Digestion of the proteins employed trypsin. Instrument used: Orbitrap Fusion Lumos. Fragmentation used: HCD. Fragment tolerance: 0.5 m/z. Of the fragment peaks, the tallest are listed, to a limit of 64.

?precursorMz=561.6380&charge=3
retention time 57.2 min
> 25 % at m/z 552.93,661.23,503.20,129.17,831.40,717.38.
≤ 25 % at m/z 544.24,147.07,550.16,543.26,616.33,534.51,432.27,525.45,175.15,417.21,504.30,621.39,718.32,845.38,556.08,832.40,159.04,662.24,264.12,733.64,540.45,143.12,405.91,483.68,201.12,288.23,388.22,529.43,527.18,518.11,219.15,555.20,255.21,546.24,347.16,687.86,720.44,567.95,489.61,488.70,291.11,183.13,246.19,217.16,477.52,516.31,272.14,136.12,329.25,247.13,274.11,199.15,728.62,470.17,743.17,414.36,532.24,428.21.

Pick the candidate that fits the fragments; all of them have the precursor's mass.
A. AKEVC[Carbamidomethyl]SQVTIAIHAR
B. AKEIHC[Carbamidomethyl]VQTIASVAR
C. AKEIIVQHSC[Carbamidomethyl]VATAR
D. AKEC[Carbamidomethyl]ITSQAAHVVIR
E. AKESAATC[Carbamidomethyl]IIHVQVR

Best fit: B
b and y ions that find a matching peak: 5 for A, 12 for B, 6 for C, 4 for D and 3 for E.

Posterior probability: 99%
Peak identities: y(1) 175.15; b(2)-17 183.13; y(2) 246.19; b(3) 329.25; y(4) 432.27; b(8)^2+ 483.68; y(5) 503.20; y(5) isotope 504.30; b(9)^2+ 534.51; y(10)^2+ 552.93; y(6) 616.33; y(11)^2+ 621.39; b(12)-18^2+ or b(12)-17^2+ 661.23; y(7) 717.38; y(7) isotope 718.32; y(8) 845.38